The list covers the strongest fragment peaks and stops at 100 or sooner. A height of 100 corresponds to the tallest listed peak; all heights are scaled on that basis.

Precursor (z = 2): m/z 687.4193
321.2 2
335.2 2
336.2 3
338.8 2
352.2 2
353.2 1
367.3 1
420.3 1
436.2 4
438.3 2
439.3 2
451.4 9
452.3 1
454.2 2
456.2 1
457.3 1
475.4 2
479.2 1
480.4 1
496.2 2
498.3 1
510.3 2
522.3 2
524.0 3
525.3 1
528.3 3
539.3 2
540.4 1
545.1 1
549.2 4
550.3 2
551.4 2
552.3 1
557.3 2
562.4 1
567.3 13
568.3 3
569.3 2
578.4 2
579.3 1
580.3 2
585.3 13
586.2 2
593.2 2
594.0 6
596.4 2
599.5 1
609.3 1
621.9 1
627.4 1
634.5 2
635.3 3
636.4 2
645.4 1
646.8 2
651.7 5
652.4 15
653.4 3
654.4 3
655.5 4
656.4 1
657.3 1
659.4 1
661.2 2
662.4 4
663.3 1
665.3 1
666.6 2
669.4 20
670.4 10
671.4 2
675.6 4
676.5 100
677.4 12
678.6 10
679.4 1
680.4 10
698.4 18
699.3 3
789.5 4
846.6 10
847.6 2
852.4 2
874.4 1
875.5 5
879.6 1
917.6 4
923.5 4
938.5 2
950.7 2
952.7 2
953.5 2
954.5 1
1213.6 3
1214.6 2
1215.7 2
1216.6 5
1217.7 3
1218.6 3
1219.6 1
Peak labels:
  451.4 y1
  452.3 y1 iso1
  510.3 b5-H2O
  524.0 y7^2
  528.3 b5
  567.3 b6-H2O
  568.3 b6-H2O iso1
  580.3 y8^2
  585.3 b6
  586.2 b6 iso1
  676.5 y3
  677.4 y3 iso1
  680.4 b7-H2O
  698.4 b7
  699.3 b7 iso1
  789.5 y4
  846.6 y5
  847.6 y5 iso1
  917.6 y6
  923.5 b9
Best candidate: TLIEAGLPQK(+304.21) (0.99)
Mods: a TMTpro tag on K10
Molecular formula: C56[13C]7H109N13[15N]2O18
Protein match: Heterogeneous nuclear ribonucleoprotein R (HNRNPR, O43390)
Position in protein: 32-41
Taxon: Homo sapiens

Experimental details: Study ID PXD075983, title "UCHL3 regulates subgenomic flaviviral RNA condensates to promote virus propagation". The sample derives from Homo sapiens. Sample conditions: strain: HEK293; material: streptavidin pulldown of cell lysate; extract: biotinylated proteins (BASU proximity labelling, streptavidin enrichment); mixed conditions: ZIKV sfRNA-BoxB or control RNA motif, Zika virus or mock infection. The digest was prepared with trypsin. The peptide ions were fragmented by CID; the mass spectrometer was Q Exactive HF. Fragment m/z values are accurate only to about 0.5.